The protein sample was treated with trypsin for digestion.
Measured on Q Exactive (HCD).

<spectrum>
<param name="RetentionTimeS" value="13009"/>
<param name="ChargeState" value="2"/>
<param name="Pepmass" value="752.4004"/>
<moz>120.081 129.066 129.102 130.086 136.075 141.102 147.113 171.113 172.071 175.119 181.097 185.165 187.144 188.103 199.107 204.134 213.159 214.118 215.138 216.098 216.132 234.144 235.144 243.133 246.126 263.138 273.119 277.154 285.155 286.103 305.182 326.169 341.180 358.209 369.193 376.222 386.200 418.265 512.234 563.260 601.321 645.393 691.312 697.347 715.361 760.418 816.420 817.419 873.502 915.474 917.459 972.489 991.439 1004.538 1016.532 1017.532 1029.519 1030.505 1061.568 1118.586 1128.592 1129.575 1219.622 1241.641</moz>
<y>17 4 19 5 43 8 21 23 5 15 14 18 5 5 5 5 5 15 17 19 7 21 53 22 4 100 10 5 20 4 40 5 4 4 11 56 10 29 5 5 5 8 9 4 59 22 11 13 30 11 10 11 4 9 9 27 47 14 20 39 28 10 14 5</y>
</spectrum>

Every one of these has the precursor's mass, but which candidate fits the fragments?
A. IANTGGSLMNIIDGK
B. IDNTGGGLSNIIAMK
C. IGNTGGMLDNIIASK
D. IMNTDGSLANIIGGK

Answer: C

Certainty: 90%
Interpreted peaks:
129.102 → y1-H2O+
130.086 → y1-NH3+
147.113 → y1+
171.113 → b2+
216.098 → internal TGG
216.132 → y2-H2O+
234.144 → y2+
273.119 → internal GNT
285.155 → b3+
305.182 → y3+
358.209 → a4+
386.200 → b4+
418.265 → y4+
645.393 → y6+
760.418 → y7+
873.502 → y8+
1004.538 → y9+
1061.568 → y10+
1118.586 → y11+
1219.622 → y12+